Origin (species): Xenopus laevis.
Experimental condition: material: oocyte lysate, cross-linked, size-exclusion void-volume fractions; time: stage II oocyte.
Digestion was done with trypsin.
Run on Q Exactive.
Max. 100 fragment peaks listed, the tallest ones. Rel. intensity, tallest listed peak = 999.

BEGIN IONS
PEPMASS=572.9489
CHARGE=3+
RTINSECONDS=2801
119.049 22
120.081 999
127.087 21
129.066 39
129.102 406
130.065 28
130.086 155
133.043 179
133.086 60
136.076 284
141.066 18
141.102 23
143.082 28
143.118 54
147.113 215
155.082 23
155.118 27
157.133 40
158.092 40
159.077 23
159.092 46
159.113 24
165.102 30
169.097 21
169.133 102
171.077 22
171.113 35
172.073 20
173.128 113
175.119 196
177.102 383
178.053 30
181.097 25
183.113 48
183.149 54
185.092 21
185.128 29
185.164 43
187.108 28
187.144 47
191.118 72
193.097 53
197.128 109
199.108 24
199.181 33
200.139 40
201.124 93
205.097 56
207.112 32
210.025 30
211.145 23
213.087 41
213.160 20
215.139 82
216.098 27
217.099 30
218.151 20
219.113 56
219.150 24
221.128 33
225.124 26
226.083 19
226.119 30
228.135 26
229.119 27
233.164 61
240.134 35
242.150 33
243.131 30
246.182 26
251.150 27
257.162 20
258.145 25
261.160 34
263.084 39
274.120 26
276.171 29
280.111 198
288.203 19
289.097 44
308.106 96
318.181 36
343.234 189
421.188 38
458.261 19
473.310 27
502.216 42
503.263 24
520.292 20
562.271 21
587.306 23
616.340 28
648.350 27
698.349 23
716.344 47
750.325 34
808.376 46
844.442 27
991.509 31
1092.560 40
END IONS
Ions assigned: y1 +K 147.113; y2 +V 246.182; y3 +P 343.234; y4 +D 458.261; y5 +E 587.306; y6 +E 716.344; y7 +K 844.442; y8 +F 991.509; y9 +T 1092.560; b2 +GF 205.097; y1-H2O 129.102; y1-NH3 130.086; a2 177.102; int(C(cam)FI) 421.188; int(KEED) 502.216; imm F 120.081; imm C(cam) 133.043
Leading candidate: GFC(cam)FITFKEEDPVK
Confidence: 0.99
Mods: carbamidomethylation on C3
Theoretical neutral mass: 1715.8229 Da
Intensity explained: 44%
Backbone bonds with an ion: 10 of 13
Observed mass: 1715.825 Da
Residues the ladder does not order: G1-F2, C3-I5